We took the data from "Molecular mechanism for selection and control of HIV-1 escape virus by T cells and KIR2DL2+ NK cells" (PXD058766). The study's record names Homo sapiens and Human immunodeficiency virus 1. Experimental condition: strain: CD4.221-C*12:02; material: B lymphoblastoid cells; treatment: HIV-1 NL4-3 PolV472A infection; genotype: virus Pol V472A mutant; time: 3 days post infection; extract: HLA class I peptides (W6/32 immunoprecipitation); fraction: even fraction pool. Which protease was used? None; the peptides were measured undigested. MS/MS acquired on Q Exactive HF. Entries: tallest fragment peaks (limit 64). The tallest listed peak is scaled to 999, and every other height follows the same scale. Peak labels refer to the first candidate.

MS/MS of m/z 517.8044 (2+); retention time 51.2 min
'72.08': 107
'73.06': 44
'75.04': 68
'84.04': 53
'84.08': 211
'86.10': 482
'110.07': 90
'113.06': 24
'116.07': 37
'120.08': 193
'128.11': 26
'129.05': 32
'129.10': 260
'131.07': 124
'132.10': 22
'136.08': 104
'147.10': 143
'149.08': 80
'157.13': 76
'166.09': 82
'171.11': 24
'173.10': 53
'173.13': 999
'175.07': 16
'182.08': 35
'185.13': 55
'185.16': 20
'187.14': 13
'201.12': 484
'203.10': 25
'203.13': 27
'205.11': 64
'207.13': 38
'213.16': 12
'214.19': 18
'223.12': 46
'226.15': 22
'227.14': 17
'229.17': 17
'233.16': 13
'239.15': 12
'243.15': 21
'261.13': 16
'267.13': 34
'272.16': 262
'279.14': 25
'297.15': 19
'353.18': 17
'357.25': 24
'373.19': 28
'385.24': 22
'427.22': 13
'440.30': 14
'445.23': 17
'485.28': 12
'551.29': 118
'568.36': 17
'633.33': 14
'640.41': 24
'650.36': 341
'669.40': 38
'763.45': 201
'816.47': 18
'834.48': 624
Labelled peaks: y1 +F = 166.09 | y2 +T = 267.13 | y4 +RQ = 551.29 | y5 +V = 650.36 | y6 +I = 763.45 | y7 +A = 834.48 | b2 +SI = 201.12 | b3 +A = 272.16 | b4 +I = 385.24 | b6 +VR = 640.41 | y5-NH3 = 633.33 | y7-H2O = 816.47 | a2 = 173.13 | a4 = 357.25 | int IA-CO = 157.13 | int IA = 185.13 | int IV-CO = 185.16 | int IV = 213.16 | int AIVR = 440.30 | int VRQT = 485.28 | V immonium = 72.08 | Q-NH3 immonium = 84.04 | L/I immonium = 86.10 | F immonium = 120.08
Candidate: SIAIVRQTF
Certainty: 99%
PTMs: none; Mass error: +2.1 ppm; Bond coverage: 7 of 8; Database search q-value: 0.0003; Taxon: Homo sapiens; Precursor neutral mass: 1033.594 Da; Order not fixed by the main ion series: S1-I2